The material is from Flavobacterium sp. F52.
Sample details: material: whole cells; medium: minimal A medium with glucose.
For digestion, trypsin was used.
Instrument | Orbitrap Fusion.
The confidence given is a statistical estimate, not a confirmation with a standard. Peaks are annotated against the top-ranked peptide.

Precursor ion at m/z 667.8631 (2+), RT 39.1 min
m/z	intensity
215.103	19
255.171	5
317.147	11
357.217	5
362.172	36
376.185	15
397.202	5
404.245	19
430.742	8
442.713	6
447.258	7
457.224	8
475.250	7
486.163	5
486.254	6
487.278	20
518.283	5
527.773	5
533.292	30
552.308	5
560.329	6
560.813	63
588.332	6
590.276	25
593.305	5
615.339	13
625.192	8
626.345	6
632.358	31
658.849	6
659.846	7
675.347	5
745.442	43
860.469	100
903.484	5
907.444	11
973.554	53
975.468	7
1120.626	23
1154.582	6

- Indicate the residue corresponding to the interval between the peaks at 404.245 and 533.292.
  The observed gap, 129.047, agrees with the residue mass of glutamate (E), 129.043.

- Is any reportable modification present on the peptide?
  Modifications to report: none.

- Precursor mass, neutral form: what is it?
  1333.712 Da, the result of (m/z minus 1.00728) times 2.

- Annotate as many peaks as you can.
  404.25 (y3) | 533.29 (y4) | 632.36 (y5) | 745.44 (y6) | 860.47 (y7) | 430.74 (y7(2+)) | 973.55 (y8) | 487.28 (y8(2+)) | 1120.63 (y9) | 560.81 (y9(2+)) | 215.10 (b2) | 362.17 (b3) | 475.25 (b4) | 590.28 (b5) | 615.34 (y5-NH3) | 552.31 (y9-NH3(2+)) | 447.26 (a4) | 658.85 (prec-H2O(2+)) | 376.19 (int(FLD)) | 457.22 (int(DLVE)) | 486.25 (int(VEKE))

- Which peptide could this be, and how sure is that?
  {"DVFLDLVEKEK": "99%"}

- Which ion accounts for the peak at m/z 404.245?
  At m/z 404.245: y3, corresponding to the last 3 residues (KEK), charge 1+.

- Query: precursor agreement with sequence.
  The m/z calculates to 667.8637, so the error is -1.0 ppm.

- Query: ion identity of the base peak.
  The peak at m/z 860.469 is assigned to y7, which represents the last 7 residues (DLVEKEK), charge 1+.